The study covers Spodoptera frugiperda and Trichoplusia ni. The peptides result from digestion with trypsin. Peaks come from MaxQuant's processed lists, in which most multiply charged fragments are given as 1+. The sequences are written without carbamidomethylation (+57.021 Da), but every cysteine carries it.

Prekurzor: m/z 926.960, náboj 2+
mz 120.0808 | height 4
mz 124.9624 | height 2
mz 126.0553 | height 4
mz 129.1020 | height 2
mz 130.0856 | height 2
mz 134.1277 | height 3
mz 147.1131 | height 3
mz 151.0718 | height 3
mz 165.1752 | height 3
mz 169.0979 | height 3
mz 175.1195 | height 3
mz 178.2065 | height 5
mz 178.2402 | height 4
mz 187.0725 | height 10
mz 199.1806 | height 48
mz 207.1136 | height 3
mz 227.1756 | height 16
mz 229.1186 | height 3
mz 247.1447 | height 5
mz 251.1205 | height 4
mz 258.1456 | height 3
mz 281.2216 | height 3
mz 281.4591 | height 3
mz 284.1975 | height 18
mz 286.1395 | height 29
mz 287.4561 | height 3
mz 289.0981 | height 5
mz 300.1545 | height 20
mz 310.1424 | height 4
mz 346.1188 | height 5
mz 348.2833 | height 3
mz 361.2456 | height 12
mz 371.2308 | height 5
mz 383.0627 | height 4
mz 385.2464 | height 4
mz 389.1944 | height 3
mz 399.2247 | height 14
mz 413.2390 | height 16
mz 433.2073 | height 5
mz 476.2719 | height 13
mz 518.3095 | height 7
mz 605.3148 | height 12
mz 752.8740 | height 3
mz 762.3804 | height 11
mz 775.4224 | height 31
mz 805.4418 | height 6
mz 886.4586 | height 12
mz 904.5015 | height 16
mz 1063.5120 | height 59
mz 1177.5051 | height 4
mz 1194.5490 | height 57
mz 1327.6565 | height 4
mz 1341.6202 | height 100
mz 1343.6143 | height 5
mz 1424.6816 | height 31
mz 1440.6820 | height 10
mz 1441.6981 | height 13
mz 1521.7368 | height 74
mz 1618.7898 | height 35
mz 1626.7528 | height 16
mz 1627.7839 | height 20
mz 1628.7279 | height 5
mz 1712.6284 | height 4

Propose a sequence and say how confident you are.
LIGEVFMCQGLEDTLK (99%)

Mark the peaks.
1341.6202  y11
1063.5120  y9
1194.5490  y10
199.1806  a2
775.4224  y7
286.1395  int GEV
300.1545  int IGE
284.1975  b3
227.1756  b2
413.2390  b4
1626.7528  y14
399.2247  int IGEV
476.2719  y4
886.4586  y8-NH3
605.3148  y5
361.2456  y3
1440.6820  y12
187.0725  int GE
346.1188  int CQG
247.1447  int VF
289.0981  int CQ
433.2073  int GEVF
120.0808  F immonium
385.2464  a4
229.1186  int EV
147.1131  y1
130.0856  y1-NH3
129.1020  y1-H2O

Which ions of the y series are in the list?
y1, y3, y4, y5, y7, y9, y10, y11, y12 and y14.

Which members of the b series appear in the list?
b2, b3 and b4.

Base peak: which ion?
The signal at m/z 1341.6202 corresponds to y11, namely the last 11 residues (FMCQGLEDTLK), charge 1+.

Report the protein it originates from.
Prefoldin subunit 4 (LOC113495966, A0A7E5VQZ9, Trichoplusia ni), residues 71 to 86.